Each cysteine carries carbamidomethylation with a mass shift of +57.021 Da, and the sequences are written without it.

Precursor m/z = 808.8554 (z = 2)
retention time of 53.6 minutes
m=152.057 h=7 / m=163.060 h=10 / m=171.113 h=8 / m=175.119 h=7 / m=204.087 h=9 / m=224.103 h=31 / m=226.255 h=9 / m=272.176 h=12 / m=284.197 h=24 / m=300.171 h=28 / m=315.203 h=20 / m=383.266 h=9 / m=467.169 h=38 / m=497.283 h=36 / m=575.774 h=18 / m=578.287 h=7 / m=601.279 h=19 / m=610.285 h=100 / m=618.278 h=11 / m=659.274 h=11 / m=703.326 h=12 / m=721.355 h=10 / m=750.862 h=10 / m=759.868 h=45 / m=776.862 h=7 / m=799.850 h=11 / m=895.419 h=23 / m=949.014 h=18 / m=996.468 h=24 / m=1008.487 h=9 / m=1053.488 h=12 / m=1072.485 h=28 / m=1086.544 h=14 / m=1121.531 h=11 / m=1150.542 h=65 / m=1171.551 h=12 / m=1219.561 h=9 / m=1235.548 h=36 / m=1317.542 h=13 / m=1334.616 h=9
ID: LWS[Phospho]PGTSSSTM[Oxidation]APAK - secure
Modifications: phosphorylation on S3 and oxidation on M11
Elemental formula: C66H106N17O26PS
Monoisotopic mass: 1615.6953 Da
Backbone bonds with an ion: 7 of 14
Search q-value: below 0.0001
Neutral mass: 1615.696 Da
Ion assignments:
- a2, 272.18
- b2, 300.17
- y3, 315.20
- b3, 467.17
- y12²⁺, 575.77
- y13-H3PO4²⁺, 610.29
- y13²⁺, 659.27
- y14-H3PO4²⁺, 703.33
- y7, 721.36
- precursor-H3PO4²⁺, 759.87
- precursor-CH4SO²⁺, 776.86
- precursor-H2O²⁺, 799.85
- y9, 895.42
- y10, 996.47
- y11, 1053.49
- y12-CH4SO, 1086.54
- y12, 1150.54
- y13-H3PO4, 1219.56
- y13, 1317.54

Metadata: The specimen is from Arabidopsis thaliana. Sample conditions: strain: Col-0; genotype: wild type; material: shoot; treatment: abscisic acid (ABA); dose: 50 µM; time: 90 min; extract: phosphopeptide enrichment (HAMMOC). The proteins had been digested by trypsin. Recorded with HCD fragmentation (instrument: Q Exactive).